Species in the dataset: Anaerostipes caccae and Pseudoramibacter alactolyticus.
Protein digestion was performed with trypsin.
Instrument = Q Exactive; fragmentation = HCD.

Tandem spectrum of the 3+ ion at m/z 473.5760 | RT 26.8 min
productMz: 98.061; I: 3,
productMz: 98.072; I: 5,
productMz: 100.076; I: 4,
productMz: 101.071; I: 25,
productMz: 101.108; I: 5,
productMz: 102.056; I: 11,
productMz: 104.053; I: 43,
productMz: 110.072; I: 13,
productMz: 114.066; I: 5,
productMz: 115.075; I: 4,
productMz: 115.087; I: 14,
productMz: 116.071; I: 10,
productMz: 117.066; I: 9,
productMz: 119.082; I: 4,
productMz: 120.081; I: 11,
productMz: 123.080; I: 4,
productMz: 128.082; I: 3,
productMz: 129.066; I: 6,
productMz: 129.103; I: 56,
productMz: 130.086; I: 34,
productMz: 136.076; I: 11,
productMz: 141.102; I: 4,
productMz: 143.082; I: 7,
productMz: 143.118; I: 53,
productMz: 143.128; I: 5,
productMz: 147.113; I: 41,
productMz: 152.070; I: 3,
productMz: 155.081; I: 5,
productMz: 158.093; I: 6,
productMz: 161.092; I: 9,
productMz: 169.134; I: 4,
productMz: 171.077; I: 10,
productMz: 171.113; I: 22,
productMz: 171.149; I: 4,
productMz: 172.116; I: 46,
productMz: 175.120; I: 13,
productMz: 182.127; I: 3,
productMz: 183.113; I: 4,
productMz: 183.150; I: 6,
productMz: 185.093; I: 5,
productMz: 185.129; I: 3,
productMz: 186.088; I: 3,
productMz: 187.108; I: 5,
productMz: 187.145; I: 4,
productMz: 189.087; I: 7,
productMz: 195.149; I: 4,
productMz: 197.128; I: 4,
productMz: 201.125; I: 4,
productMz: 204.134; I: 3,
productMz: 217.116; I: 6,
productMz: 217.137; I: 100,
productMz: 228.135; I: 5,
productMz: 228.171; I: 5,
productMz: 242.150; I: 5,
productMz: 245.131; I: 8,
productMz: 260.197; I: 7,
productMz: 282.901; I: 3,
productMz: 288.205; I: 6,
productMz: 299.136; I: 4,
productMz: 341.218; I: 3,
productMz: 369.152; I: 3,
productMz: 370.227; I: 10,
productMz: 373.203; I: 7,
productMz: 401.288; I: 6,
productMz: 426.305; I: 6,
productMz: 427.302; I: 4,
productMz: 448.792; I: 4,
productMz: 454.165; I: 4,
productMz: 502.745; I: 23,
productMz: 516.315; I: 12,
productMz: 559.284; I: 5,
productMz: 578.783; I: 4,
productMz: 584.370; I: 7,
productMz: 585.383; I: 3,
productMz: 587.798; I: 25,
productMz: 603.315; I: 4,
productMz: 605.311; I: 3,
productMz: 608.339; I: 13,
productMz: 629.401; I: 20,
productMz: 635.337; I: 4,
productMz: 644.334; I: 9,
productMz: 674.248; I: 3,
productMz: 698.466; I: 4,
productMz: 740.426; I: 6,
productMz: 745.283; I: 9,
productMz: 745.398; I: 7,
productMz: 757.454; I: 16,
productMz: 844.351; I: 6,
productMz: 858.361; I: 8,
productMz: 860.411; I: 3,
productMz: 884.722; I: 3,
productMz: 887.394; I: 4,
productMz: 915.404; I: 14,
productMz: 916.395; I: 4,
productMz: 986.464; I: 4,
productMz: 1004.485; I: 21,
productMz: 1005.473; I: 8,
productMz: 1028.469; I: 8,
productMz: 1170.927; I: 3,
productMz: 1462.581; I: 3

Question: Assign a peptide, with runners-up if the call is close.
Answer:
1. MIGIGSDHGGYALK - very strong

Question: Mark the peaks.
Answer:
147.11 y1
260.20 y2
608.34 y6
745.40 y7
373.20 y7++
1004.49 y10
502.75 y10++
587.80 y12++
644.33 y13++
245.13 b2
559.28 b6
129.10 y1-H2O
130.09 y1-NH3
986.46 y10-H2O
578.78 y12-H2O++
635.34 y13-H2O++
217.14 a2
228.14 internal GIG
341.22 internal IGIG
101.11 immonium K
104.05 immonium M
110.07 immonium H
136.08 immonium Y

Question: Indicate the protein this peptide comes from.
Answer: Ribose-5-phosphate isomerase B (rpiB, B0MFN5, Anaerostipes caccae), residues 132 to 145.

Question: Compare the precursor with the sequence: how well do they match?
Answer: Referenced to the computed m/z of 473.5747, the error is +2.7 ppm.